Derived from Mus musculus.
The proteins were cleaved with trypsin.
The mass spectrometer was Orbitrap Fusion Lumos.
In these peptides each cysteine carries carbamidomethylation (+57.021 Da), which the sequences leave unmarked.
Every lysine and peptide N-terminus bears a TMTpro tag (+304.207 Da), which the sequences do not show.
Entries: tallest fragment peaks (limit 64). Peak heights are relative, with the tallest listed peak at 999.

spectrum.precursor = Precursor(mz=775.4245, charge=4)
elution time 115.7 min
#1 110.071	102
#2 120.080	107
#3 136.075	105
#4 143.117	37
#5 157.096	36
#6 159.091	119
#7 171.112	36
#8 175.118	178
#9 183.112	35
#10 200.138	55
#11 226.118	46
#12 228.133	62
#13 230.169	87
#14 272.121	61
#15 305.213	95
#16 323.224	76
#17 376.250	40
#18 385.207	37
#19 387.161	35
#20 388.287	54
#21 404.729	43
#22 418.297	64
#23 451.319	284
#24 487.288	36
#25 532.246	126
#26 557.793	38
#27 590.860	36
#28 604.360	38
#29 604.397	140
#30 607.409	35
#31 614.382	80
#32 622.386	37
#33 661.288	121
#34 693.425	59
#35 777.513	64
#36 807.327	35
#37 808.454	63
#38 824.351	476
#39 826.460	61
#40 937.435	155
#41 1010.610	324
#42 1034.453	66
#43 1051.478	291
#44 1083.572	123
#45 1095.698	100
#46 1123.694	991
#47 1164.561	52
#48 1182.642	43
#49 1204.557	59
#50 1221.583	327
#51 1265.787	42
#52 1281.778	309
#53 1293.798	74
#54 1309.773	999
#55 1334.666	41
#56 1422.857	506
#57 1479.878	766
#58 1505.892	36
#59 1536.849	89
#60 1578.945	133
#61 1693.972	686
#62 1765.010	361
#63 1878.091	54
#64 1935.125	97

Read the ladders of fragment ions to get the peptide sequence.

Precursor m/z = 775.4245, charge = 4+, neutral mass = 3097.669 Da.

y ions in order from the C-terminus, measured from water plus a proton (19.018):
y1 175.118: +156.100 = R
y? 532.246: +357.128 = a stretch that the mass alone does not identify
y? 661.288: +129.042 = E
y? 824.351: +163.063 = Y
y? 937.435: +113.084 = L/I
y? 1051.478: +114.043 = N
y? 1164.561: +113.083 = L/I
y? 1221.583: +57.022 = G
y? 1334.666: +113.083 = L/I
Last y ion to whole peptide (MH+): 1764.01 = a stretch that the mass alone does not identify

The b ions, taken from the N-terminus, build up from a proton (1.007):
b? 1010.610: +1009.603 = a stretch that the mass alone does not identify
b? 1123.694: +113.084 = L/I
b? 1309.773: +186.079 = W
b? 1422.857: +113.084 = L/I
b? 1479.878: +57.021 = G
b? 1578.945: +99.067 = V
b? 1693.972: +115.027 = D
b? 1765.010: +71.038 = A
b? 1878.091: +113.081 = L/I
b? 1935.125: +57.034 = G

Together the steps give [1009.603]LWLGVDALGLNLYE[357.128]R, with each open stretch written as its mass. Any L could be I.

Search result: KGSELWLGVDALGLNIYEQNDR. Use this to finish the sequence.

The gap of 1009.603 is [TMTpro]-K[TMTpro]GSE, calculated 1009.605.
The gap of 357.128 is QND, calculated 357.128.
Whole peptide: calculated 3097.669 Da, measured 3097.669.

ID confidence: high, 99%
Peak labels: 1309.773 = b6 | 1123.694 = b5 | 1479.878 = b8 | 1693.972 = b10 | 1422.857 = b7 | 824.351 = y6 | 1765.010 = b11 | 1221.583 = y10 | 1010.610 = b4 | 1281.778 = a6 | 1051.478 = y8 | 175.118 = y1 | 937.435 = y7 | 1578.945 = b9 | 532.246 = y4 | 661.288 = y5 | 159.091 = imm W | 136.075 = imm Y | 1095.698 = a5 | 1935.125 = b13 | 305.213 = tag ion | 1034.453 = y8-NH3 | 777.513 = b2-NH3 | 228.133 = internal LN | 272.121 = internal GVD | 1204.557 = y10-NH3 | 200.138 = internal LN-CO | 1878.091 = b12 | 1164.561 = y9 | 1334.666 = y11 | 143.117 = internal LG-CO | 385.207 = internal LGVD | 157.096 = internal GV | 171.112 = internal LG | 807.327 = y6-NH3 | 387.161 = y3-NH3